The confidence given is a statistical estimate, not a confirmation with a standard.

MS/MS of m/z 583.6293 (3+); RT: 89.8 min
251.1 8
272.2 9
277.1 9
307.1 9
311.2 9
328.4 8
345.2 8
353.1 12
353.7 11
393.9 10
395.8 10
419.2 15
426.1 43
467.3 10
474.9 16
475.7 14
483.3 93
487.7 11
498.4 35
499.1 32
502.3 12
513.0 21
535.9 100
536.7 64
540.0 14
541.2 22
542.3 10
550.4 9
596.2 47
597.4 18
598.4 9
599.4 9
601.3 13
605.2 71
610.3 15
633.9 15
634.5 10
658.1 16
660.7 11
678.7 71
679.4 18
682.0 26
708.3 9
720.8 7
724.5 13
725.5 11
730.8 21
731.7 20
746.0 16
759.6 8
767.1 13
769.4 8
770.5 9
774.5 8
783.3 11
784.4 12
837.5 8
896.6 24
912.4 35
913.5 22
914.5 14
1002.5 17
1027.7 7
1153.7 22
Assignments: y2-NH3 = 272.2; y7^2 = 419.2; y3 = 426.1; y4 = 483.3; y12^3 = 498.4; y13^3 = 535.9; b4 = 541.2; b4 M+1 = 542.3; y5 = 596.2; y10^2 = 605.2; b10^2 = 633.9; y11^2 = 678.7; y6 = 724.5; b12^2 = 730.8; b6 = 783.3; y7 = 837.5; b7 = 912.4; b7 M+1 = 913.5; b9 = 1153.7
Putative IDs:
1. [Formyl]-DLHFLEELQLGHNR, probability 0.80
Neutral mass: 1747.866 Da

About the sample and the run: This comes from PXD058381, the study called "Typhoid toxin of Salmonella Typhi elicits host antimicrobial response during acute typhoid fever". The sample was prepared from Homo sapiens. Plasma proteomics of human participants challenged with wild-type toxigenic or toxin-negative Salmonella Typhi, compared with uninfected baseline samples. The study asks which host proteins are released in response to typhoid toxin during bacteraemia. Sample conditions: material: blood plasma, immunodepleted of 14 abundant proteins. The peptides result from digestion with trypsin. How were the spectra acquired? On LTQ Orbitrap Elite, using CID. Fragment tolerance: 0.5 m/z.